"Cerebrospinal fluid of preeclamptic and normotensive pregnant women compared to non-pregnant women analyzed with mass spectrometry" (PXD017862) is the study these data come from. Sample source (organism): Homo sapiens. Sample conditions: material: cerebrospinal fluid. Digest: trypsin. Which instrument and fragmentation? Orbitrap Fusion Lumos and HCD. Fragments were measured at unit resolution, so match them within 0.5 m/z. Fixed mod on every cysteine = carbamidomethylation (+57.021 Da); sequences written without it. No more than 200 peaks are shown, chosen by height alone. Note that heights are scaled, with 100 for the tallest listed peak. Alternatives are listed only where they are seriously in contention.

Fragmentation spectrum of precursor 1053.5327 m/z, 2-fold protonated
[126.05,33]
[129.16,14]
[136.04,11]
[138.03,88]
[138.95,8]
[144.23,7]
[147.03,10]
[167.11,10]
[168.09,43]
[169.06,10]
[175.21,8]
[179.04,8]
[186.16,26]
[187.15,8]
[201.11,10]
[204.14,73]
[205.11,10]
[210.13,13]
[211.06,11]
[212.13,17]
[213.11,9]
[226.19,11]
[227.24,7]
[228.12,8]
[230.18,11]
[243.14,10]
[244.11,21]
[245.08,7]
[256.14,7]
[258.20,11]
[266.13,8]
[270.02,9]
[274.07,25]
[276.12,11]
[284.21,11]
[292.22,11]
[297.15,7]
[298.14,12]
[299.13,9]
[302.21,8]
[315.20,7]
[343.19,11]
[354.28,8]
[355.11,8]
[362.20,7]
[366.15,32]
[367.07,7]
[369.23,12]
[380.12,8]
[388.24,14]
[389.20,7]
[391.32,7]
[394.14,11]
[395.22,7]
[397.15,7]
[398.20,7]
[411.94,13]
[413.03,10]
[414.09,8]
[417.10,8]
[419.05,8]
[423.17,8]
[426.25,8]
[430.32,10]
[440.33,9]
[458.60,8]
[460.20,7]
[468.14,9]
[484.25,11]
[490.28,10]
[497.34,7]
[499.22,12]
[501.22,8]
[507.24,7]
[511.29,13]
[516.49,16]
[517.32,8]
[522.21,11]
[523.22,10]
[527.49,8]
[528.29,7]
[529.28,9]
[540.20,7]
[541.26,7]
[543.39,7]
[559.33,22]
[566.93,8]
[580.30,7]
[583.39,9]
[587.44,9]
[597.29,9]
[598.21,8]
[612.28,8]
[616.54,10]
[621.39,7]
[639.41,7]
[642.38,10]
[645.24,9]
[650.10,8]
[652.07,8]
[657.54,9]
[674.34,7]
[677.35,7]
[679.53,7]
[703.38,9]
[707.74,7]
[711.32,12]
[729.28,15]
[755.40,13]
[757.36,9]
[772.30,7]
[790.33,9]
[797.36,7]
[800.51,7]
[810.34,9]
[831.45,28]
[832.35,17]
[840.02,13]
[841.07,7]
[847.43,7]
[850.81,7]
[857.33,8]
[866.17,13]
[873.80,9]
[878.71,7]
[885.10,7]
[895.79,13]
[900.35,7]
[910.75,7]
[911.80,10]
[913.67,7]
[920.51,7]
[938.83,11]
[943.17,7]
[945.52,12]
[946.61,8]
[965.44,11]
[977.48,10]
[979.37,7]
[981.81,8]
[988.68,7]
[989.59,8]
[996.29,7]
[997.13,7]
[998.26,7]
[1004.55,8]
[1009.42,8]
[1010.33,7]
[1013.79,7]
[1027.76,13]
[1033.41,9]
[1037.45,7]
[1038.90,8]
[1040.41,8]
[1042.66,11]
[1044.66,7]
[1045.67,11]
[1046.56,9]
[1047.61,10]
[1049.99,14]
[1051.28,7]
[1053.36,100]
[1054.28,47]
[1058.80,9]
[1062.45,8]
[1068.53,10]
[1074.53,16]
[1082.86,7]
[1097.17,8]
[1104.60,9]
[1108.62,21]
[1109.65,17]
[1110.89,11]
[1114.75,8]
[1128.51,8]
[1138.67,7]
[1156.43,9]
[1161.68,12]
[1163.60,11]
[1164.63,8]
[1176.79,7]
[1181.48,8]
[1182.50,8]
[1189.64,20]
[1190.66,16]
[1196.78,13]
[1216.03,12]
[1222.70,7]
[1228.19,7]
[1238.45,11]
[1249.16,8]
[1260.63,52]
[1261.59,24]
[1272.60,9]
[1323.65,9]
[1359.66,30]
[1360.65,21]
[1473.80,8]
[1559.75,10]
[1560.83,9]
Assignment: AGTMSVSLVADENPFAQGALK
Match confidence: very high, 99%
Next best: none close
Modified residues: none; Formula: C91H148N24O31S; Theoretical neutral mass: 2105.0463 Da; Mass error: +2.2 ppm; Cleavages seen: 12 of 20; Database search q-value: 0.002; Species: Homo sapiens; Neutral mass: 2105.051 Da; Specificity: one end was not made by the enzyme
Ion assignments: b2 = 129.16 | y1 = 147.03 | b3-H2O = 212.13 | b3 = 230.18 | y2-NH3 = 243.14 | b4-H2O = 343.19 | y4 = 388.24 | b6-H2O = 529.28 | y6 = 587.44 | b8-H2O = 729.28 | y8 = 831.45 | y8 isotope = 832.35 | y9 = 945.52 | y9 isotope = 946.61 | prec-H2O 2+ = 1044.66 | y10 = 1074.53 | y11 = 1189.64 | y11 isotope = 1190.66 | y12 = 1260.63 | y12 isotope = 1261.59 | y13 = 1359.66 | y13 isotope = 1360.65 | y15 = 1559.75 | y15 isotope = 1560.83